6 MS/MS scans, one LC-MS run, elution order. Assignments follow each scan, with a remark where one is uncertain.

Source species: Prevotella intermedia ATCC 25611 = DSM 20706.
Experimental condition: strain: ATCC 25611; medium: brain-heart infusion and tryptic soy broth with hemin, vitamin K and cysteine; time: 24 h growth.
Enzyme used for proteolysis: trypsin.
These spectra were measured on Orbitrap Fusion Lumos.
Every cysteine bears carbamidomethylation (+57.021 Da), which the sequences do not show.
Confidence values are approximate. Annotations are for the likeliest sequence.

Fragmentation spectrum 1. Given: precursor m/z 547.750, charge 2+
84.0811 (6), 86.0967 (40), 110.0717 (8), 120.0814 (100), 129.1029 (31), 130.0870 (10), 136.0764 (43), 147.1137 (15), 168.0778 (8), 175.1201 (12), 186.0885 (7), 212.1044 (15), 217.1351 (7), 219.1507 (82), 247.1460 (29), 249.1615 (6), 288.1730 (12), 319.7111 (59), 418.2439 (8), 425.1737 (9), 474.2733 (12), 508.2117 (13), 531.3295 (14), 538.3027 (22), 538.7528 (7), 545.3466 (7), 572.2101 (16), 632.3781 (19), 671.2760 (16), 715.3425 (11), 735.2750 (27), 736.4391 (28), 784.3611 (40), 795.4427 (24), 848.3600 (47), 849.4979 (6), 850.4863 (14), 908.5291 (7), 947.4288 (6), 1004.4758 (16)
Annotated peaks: {"y1": 147.1137, "y3": 425.1737, "y4": 572.2101, "y5": 735.2750, "y6": 848.3600, "y7": 947.4288, "b2": 247.1460, "y1-H2O": 129.1029, "y1-NH3": 130.0870, "y4-CH4SO": 508.2117, "y5-CH4SO": 671.2760, "y6-CH4SO": 784.3611, "a2": 219.1507, "prec-H2O²⁺": 538.7528, "Imm-K-NH3": 84.0811, "Imm-L/I": 86.0967, "Imm-F": 120.0814, "Imm-Y": 136.0764}
Assignment: FVLYM[Oxidation]M[Dioxidation]DK - probable, 90%
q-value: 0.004

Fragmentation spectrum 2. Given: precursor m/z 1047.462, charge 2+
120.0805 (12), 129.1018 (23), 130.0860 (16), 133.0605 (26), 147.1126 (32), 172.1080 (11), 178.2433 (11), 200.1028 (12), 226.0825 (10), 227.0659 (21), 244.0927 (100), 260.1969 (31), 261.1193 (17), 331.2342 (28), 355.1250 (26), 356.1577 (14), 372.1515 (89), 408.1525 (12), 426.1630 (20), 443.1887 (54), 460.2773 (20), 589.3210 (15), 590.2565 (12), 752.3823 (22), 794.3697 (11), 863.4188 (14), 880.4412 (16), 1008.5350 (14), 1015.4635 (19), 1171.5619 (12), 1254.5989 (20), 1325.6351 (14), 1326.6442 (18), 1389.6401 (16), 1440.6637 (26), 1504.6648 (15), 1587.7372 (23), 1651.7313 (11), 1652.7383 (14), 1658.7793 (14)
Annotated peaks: {"y1": 147.1126, "y2": 260.1969, "y3": 331.2342, "y4": 460.2773, "y5": 589.3210, "y6": 752.3823, "y7": 880.4412, "y8": 1008.5350, "y9": 1171.5619, "y11": 1389.6401, "y12": 1504.6648, "y13": 1651.7313, "b2": 244.0927, "b3": 372.1515, "b4": 443.1887, "b5": 590.2565, "y1-H2O": 129.1018, "y1-NH3": 130.0860, "y7-NH3": 863.4188, "y10-CH4SO": 1254.5989, "y11-CH4SO": 1325.6351, "y12-CH4SO": 1440.6637, "y13-CH4SO": 1587.7372, "y14-CH4SO": 1658.7793, "b2-H2O": 226.0825, "b2-NH3": 227.0659, "b3-NH3": 355.1250, "b4-NH3": 426.1630, "prec-CH4SO²⁺": 1015.4635, "internal QA-CO": 172.1080, "internal QA": 200.1028, "Imm-F": 120.0805, "y11-CH4SO 13C": 1326.6442, "y13 13C": 1652.7383}
Assignment: DQQAFDAM[Oxidation]M[Dioxidation]KQYEEALK - favoured, 65%; another sequence or form - outside chance, 35%

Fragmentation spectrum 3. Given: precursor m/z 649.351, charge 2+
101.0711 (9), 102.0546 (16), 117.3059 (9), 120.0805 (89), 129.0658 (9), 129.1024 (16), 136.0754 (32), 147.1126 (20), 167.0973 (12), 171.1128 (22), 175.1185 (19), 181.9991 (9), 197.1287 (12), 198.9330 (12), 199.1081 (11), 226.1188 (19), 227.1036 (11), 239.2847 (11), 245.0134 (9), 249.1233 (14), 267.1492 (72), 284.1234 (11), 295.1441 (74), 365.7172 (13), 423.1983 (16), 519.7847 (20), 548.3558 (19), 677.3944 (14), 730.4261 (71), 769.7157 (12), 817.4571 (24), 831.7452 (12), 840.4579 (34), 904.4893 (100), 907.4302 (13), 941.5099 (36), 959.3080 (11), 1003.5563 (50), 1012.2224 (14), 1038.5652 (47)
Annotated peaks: {"y1": 175.1185, "y6": 730.4261, "y6²⁺": 365.7172, "y7": 817.4571, "y8": 904.4893, "y9": 1003.5563, "b2": 295.1441, "a2": 267.1492, "internal VP": 197.1287, "Imm-F": 120.0805}
Assignment: FFVSSP[Oxidation]FVPVR - outside chance, 35%; FFVSSPFVP[Oxidation]VR - outside chance, 35%; another sequence or form - outside chance, 30%
Positional isomers that this scan does not fully resolve.

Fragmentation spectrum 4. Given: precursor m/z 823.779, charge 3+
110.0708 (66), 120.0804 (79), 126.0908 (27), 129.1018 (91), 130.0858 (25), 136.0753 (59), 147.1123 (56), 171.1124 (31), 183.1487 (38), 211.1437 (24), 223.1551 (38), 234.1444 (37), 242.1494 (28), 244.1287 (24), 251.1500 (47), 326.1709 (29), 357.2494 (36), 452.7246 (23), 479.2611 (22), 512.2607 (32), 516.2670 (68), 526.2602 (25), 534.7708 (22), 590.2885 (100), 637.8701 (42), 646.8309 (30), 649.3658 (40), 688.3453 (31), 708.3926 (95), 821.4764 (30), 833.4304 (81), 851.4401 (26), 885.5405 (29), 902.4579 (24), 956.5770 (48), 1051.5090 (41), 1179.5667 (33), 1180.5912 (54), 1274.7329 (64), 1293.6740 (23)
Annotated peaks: {"y1": 147.1123, "y2": 234.1444, "y6": 708.3926, "y7": 821.4764, "y11": 1274.7329, "y11²⁺": 637.8701, "b1": 171.1124, "b12²⁺": 646.8309, "y1-H2O": 129.1018, "y1-NH3": 130.0858, "b8-H2O": 902.4579, "internal PLD": 326.1709, "Imm-F": 120.0804, "Imm-Y": 136.0753}
Assignment: [Acetyl]-KTFLAESTFGAPLDKLPTYLSK - uncertain, 40%; another sequence or form - uncertain, 60%

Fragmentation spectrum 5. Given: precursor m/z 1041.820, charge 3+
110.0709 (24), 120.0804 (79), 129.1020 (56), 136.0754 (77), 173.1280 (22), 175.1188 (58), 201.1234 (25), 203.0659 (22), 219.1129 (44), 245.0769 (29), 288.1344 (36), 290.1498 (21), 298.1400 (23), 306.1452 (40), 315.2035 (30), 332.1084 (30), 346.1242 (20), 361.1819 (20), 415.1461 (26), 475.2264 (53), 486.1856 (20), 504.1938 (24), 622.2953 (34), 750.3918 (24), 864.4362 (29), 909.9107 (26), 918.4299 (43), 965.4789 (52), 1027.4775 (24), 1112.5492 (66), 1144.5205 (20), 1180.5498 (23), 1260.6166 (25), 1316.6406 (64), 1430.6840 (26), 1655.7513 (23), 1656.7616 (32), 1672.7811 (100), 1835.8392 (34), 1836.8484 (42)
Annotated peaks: {"y1": 175.1188, "y3": 361.1819, "y4": 475.2264, "y5": 622.2953, "y6": 750.3918, "y7": 864.4362, "y8": 965.4789, "y9": 1112.5492, "y11": 1316.6406, "y12": 1430.6840, "y15": 1672.7811, "y16": 1835.8392, "y16²⁺": 918.4299, "y18²⁺": 1027.4775, "y20²⁺": 1144.5205, "b2": 201.1234, "y15-NH3": 1655.7513, "y16-NH3²⁺": 909.9107, "b3-H2O": 298.1400, "a2": 173.1280, "internal SD": 203.0659, "internal AF": 219.1129, "internal DE": 245.0769, "internal AFS-H2O": 288.1344, "internal AFA": 290.1498, "internal AFS": 306.1452, "internal SDE": 332.1084, "internal DET": 346.1242, "Imm-F": 120.0804, "Imm-Y": 136.0754, "y15-NH3 13C": 1656.7616, "y16 13C": 1836.8484}
Assignment: LSDETAFAFSAFYGGQNGFFTNKFNGER via the M+1 peak - secure, 99%
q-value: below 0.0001

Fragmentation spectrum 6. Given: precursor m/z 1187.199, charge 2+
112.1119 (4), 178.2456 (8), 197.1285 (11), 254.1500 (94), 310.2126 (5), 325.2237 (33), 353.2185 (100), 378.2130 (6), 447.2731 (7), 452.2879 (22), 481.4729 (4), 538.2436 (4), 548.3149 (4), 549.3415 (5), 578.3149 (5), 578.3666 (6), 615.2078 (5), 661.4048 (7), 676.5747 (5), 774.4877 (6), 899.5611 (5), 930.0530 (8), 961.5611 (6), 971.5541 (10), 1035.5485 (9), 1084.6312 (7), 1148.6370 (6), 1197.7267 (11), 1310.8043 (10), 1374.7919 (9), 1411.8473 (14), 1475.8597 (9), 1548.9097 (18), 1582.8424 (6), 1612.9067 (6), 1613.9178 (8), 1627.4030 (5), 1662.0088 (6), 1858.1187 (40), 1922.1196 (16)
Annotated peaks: {"y9": 1035.5485, "y10": 1148.6370, "y12": 1374.7919, "y13": 1475.8597, "y14": 1612.9067, "y17": 1922.1196, "y17²⁺": 961.5611, "b3": 254.1500, "b4": 353.2185, "b5": 452.2879, "b6": 549.3415, "y9-CH4SO": 971.5541, "y10-CH4SO": 1084.6312, "y11-CH4SO": 1197.7267, "y12-CH4SO": 1310.8043, "y13-CH4SO": 1411.8473, "y14-CH4SO": 1548.9097, "y17-CH4SO": 1858.1187, "a4": 325.2237, "internal VP": 197.1285, "internal PVI": 310.2126, "internal PVIH": 447.2731, "internal PVIHTL": 661.4048, "y14 13C": 1613.9178}
Assignment: [Delta:H(2)C(2)]-GGIVVPVIHTLLLTVLAM[Oxidation]SIER - uncertain, 40%; another sequence or form - uncertain, 60%